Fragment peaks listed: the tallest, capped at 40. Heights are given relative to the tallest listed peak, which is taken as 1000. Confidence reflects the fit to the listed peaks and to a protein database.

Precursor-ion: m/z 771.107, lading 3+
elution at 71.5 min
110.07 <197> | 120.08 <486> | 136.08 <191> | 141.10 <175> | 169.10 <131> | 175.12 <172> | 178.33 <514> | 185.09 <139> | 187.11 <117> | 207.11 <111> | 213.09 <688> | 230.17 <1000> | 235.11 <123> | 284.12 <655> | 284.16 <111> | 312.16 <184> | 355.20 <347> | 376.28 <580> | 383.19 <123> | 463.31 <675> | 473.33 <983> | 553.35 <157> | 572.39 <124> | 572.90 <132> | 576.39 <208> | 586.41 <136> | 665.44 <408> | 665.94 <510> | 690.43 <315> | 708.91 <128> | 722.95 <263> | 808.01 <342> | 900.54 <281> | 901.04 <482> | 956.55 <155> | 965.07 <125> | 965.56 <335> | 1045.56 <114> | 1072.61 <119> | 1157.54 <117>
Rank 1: APDVEGQGLDWSLK(+229.16)IPK(+229.16)
Estimated confidence: near certain, 99%
Formula: C100[13C]8H173N23[15N]2O30 | Bonds covered: 11 of 16 | Source protein: Neuroblast differentiation-associated protein AHNAK (AHNAK, Q09666) | Taxon: Homo sapiens | Order taken from the database: A1-P2, G6-Q7, G8-L9, S12-K14
Annotated peaks:
141.10,a2
169.10,b2
230.17,cleaved tag
284.12,b3
312.16,PDV internal
355.20,a4
376.28,y1
383.19,b4
473.33,y2
572.39,y6++
572.90,y6++ 13C
586.41,y3
665.44,y7++
665.94,y7++ 13C
722.95,y8++
808.01,y10++
900.54,y12++
901.04,y12++ 13C
956.55,y13-NH3++
965.07,y13++

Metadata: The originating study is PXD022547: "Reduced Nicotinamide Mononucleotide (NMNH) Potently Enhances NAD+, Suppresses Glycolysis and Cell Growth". The material is from Homo sapiens. Conditions of this sample: material: cultured cells. Digest: trypsin. MS2 spectra: HCD, acquired on Orbitrap Fusion Lumos.